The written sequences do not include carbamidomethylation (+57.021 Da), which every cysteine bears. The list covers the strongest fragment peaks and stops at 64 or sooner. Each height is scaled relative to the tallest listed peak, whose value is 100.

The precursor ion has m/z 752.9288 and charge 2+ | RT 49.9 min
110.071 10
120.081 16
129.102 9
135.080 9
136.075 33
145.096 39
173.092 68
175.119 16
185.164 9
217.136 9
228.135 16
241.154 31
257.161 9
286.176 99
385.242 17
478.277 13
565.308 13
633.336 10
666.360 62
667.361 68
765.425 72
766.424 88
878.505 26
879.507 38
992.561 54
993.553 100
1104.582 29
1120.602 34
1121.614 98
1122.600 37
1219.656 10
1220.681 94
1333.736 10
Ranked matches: {"TAIVQNLVTSGVFR": 0.99}
Modified residues: none
Theoretical neutral mass: 1503.8409 Da
Mass error: +1.4 ppm
Matched intensity: 45%
Cleavages seen: 10 of 13
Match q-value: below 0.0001
Source protein: Beta-lactamase class B (RAM_41450, A0A9R0P5S5)
Location: 2-15
Observed mass: 1503.843 Da
Order taken from the database: T1-A2, G11-F13
Interpreted peaks: imm(F) at 120.08, a2 at 145.10, b2 at 173.09, y1 at 175.12, internal VQ at 228.14, b3 at 286.18, b4 at 385.24, y4 at 478.28, y5 at 565.31, y6 at 666.36, y7 at 765.43, y8 at 878.51, y9 at 992.56, y10 at 1120.60, y11 at 1219.66

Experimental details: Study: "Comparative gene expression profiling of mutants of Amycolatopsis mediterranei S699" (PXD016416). Sample organism: Amycolatopsis mediterranei S699. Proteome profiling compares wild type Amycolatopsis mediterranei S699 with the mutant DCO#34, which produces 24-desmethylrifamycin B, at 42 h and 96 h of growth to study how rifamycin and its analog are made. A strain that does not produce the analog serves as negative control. Recorded for this sample: material: cells. Enzymatic digestion was performed using trypsin. The mass spectrometer used for acquisition was Q Exactive.